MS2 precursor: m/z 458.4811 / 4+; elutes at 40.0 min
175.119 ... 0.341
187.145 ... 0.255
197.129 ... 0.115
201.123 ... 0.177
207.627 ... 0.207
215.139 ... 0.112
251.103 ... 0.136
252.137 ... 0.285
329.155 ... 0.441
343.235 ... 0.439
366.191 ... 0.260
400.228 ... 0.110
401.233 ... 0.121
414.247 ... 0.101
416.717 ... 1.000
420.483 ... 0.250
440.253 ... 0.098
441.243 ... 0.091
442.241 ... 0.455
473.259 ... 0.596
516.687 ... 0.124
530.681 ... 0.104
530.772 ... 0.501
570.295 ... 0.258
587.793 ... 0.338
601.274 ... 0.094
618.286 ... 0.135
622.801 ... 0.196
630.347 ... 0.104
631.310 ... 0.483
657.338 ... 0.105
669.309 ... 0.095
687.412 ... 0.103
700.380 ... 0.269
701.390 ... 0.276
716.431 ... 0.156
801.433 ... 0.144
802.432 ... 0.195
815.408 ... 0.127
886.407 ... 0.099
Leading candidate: GRDLQSNDLTIDRGDR, probability 99%
Calculated monoisotopic mass: 1829.8980 Da
Precursor error: -1.5 ppm
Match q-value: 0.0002
Neutral mass: 1829.895 Da
Order taken from the database: G1-D3, R13-D15
Explained peaks:
175.119  y1
187.145  LT-CO internal
197.129  LT-H2O internal
215.139  LT internal
252.137  y4++
329.155  b3
366.191  y6++
414.247  a4
416.717  y7++
442.241  b4
473.259  y8++
530.772  y9++
570.295  b5
587.793  y10++
601.274  y5-NH3
618.286  y5
622.801  y11-NH3++
631.310  y11++
657.338  b6
815.408  y7-NH3
886.407  b8

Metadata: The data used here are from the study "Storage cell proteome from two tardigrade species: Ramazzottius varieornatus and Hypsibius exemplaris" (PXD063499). The study covers Ramazzottius varieornatus and Hypsibius exemplaris. Sample details: material: storage cells; treatment: starved 48 h. Proteins were proteolysed with trypsin. The spectra come from Orbitrap Exploris 480, and fragmentation was by HCD.